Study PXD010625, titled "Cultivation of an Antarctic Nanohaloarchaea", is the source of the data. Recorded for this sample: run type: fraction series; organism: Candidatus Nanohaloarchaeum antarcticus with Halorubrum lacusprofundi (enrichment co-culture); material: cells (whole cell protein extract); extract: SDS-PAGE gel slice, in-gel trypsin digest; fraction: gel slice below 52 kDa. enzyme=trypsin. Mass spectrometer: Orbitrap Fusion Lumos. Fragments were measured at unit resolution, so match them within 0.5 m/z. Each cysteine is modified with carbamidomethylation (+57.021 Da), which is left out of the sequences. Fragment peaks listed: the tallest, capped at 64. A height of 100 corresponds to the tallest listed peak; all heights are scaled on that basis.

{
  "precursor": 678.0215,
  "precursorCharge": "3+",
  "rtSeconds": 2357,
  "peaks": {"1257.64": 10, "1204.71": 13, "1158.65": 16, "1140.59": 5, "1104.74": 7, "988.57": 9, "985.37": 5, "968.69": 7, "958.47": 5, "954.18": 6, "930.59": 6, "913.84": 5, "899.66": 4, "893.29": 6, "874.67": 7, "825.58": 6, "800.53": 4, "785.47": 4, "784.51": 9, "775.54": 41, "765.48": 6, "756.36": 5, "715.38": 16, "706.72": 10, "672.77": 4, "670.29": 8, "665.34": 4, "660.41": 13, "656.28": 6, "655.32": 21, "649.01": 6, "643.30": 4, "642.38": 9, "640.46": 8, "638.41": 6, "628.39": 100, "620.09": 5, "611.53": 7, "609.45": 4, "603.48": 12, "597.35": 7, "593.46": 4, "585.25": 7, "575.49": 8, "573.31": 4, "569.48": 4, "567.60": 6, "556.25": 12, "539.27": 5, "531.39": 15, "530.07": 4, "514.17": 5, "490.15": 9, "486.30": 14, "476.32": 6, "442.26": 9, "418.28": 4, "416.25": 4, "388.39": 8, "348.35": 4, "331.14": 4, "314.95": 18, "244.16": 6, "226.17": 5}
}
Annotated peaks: y6+ = 628.39 | y7+ = 775.54 | y6++ = 314.95 | y13++ = 715.38 | b11+ = 1158.65 | y5+ = 531.39 | y11+ = 1204.71 | b6+ = 603.48 | b12+ = 1257.64 | y9+ = 988.57 | y7++ = 388.39 | y8+ = 874.67 | a5+ = 476.32 | b11-H2O+ = 1140.59 | a8+ = 800.53
Match: EGIGFVPQTDNVFPGLSVR
Probability: 0.90
Modified residues: none; Chemical formula: C92H142N24O28; Monoisotopic mass: 2031.0425 Da; Error: +0.1 ppm; Backbone bonds with an ion: 7 of 18